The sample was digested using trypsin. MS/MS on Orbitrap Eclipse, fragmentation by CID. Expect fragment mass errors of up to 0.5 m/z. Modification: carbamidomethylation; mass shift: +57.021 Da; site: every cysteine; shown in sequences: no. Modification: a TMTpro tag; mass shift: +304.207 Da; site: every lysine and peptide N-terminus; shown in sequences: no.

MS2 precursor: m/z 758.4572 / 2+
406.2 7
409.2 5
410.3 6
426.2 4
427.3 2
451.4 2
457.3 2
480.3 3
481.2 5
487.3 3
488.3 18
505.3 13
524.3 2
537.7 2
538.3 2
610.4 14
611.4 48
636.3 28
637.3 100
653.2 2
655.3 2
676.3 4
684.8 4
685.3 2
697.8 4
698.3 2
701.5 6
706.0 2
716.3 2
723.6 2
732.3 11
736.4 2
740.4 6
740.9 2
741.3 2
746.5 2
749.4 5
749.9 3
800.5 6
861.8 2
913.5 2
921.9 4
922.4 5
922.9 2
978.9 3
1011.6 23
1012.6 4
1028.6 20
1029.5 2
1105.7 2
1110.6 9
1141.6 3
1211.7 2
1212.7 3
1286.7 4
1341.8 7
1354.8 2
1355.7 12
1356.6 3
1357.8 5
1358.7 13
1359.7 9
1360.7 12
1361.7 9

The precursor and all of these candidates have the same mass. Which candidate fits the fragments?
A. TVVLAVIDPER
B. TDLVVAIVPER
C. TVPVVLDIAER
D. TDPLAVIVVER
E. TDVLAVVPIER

C (TVPVVLDIAER).

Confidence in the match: 0.99
Assigned peaks:
488.3 → y4
1011.6 → y9
1110.6 → y10 +V
406.2 → b1 +T
505.3 → b2 +V
701.5 → b4 +PV
800.5 → b5 +V
1028.6 → b7 +LD
1141.6 → b8 +I
1212.7 → b9 +A
1341.8 → b10 +E
487.3 → b2-H2O
749.4 → precursor-H2O^2
1012.6 → y9 isotope
1029.5 → b7 isotope